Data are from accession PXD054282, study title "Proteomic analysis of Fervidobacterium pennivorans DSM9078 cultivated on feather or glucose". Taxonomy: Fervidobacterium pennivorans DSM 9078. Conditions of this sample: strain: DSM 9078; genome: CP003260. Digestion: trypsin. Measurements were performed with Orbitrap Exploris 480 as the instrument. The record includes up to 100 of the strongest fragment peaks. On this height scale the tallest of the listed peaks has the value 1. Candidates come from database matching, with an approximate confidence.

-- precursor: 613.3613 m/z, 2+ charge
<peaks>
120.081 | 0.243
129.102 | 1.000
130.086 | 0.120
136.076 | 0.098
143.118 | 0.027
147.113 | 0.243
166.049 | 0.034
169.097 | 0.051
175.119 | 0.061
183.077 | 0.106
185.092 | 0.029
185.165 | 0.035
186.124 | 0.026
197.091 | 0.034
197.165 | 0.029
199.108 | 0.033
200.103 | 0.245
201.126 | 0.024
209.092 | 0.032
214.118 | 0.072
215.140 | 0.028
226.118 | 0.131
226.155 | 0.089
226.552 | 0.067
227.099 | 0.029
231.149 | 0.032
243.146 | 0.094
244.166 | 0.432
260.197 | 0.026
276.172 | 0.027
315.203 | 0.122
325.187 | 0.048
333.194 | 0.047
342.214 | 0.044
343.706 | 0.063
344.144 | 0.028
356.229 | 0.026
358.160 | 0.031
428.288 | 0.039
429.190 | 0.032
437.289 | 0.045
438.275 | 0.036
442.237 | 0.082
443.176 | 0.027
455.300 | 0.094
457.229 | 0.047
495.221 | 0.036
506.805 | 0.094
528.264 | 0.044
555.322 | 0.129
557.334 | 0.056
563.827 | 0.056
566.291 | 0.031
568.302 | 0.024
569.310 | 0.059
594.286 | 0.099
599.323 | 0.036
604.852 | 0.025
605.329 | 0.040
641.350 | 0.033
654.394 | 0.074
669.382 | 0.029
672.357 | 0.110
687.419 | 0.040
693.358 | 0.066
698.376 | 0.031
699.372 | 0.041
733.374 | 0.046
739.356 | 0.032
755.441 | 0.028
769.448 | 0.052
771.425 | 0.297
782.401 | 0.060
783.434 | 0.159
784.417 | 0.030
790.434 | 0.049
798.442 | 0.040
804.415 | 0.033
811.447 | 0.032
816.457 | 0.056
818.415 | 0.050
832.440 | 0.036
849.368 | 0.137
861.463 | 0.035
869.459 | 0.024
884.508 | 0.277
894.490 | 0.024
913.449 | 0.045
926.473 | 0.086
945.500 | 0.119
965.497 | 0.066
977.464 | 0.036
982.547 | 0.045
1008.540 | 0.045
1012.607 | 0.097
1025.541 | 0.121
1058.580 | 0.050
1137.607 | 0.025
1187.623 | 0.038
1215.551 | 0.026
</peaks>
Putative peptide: VNKLVDEIAPK (very high, 99%)
Chemical formula: C55H96N14O17
Monoisotopic mass: 1224.7078 Da
Mass error: +0.2 ppm
Cleavages seen: 10 of 10
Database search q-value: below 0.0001
Order not shown by the fragments: none
Fragment ions:
* 147.113 = y1 +K
* 244.166 = y2 +P
* 315.203 = y3 +A
* 428.288 = y4 +I
* 557.334 = y5 +E
* 672.357 = y6 +D
* 771.425 = y7 +V
* 884.508 = y8 +L
* 1012.607 = y9 +K
* 506.805 = y9²⁺
* 563.827 = y10²⁺ +N
* 214.118 = b2 +VN
* 342.214 = b3 +K
* 455.300 = b4 +L
* 798.442 = b7 +VDE
* 982.547 = b9 +IA
* 129.102 = y1-H2O
* 130.086 = y1-NH3
* 226.155 = y2-H2O
* 197.091 = b2-NH3
* 325.187 = b3-NH3
* 437.289 = b4-H2O
* 438.275 = b4-NH3
* 894.490 = b8-NH3
* 186.124 = a2
* 604.852 = precursor-NH3²⁺
* 344.144 = internal VDE
* 356.229 = internal NKL
* 358.160 = internal DEI
* 457.229 = internal LVDE